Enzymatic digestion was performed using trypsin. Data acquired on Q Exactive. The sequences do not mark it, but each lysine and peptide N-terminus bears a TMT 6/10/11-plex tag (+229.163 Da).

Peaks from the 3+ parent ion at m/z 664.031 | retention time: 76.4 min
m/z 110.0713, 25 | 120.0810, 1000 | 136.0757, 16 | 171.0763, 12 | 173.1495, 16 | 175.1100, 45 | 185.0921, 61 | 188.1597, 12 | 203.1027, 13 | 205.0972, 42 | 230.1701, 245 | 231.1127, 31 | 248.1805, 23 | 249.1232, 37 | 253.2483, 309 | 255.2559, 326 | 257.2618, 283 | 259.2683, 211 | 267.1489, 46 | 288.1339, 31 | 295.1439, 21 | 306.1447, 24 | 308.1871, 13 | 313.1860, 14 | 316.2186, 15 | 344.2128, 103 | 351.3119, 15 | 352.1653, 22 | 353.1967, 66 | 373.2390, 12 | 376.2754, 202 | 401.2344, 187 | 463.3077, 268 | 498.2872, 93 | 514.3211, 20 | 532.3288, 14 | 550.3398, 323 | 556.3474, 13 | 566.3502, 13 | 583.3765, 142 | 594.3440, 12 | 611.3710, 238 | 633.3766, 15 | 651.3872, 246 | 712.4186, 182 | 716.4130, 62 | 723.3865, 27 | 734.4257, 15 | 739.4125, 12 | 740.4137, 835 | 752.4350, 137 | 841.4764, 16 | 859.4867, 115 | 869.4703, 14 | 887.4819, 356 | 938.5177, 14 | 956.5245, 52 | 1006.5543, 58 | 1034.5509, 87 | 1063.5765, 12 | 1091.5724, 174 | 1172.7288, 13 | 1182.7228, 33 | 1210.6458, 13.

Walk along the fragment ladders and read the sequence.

The uncharged mass of the precursor at m/z 664.031 (3+) is 1989.071 Da.

y ions read from the C-terminal end; the starting point is water plus a proton (19.018):
y1 376.2754: +357.2576 = K(+229.16)
y2 463.3077: +87.0323 = S
y3 550.3398: +87.0321 = S
y4 651.3872: +101.0474 = T
y5 752.4350: +101.0478 = T
y7 956.5245: +204.0895 = possibly F + G (order not shown)
What is left from the last y ion to MH+: 1033.55 = residues not identified by this step

Starting from a proton (1.007), the b series reads from the N-terminus:
b1 344.2128: +343.2055 = N with the terminal +229.16
b2 401.2344: +57.0216 = G
b3 498.2872: +97.0528 = P
b4 611.3710: +113.0838 = L/I
b5 740.4137: +129.0427 = E
b6 887.4819: +147.0682 = F
b7 1034.5509: +147.0690 = F
b8 1091.5724: +57.0215 = G

Joining the ladders at b 1091.5724 and y 752.4350: 147.08 = F

matched_peptide = NGPLEFFGFTTSSK; calculated_mass = 1989.061 Da. The mass differences alone cannot distinguish L from I.

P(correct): 99%
Peak assignments: 120.0810 immonium F, 185.0921 int. TT-H2O, 203.1027 int. TT, 205.0972 int. FG, 230.1701 cleaved tag, 231.1127 int. FT-H2O, 249.1232 int. FT, 267.1489 int. FF-CO, 288.1339 int. GFT-H2O, 295.1439 int. FF, 306.1447 int. GFT, 316.2186 a1, 344.2128 b1, 352.1653 int. FFG, 373.2390 a2, 376.2754 y1, 401.2344 b2, 463.3077 y2, 498.2872 b3, 532.3288 y3-H2O, 550.3398 y3, 583.3765 a4, 594.3440 b4-NH3, 611.3710 b4, 633.3766 y4-H2O, 651.3872 y4, 712.4186 a5, 723.3865 b5-NH3, 734.4257 y5-H2O, 740.4137 b5, 752.4350 y5, 859.4867 a6, 869.4703 b6-H2O, 887.4819 b6, 938.5177 y7-H2O, 956.5245 y7, 1006.5543 a7, 1034.5509 b7, 1063.5765 a8, 1091.5724 b8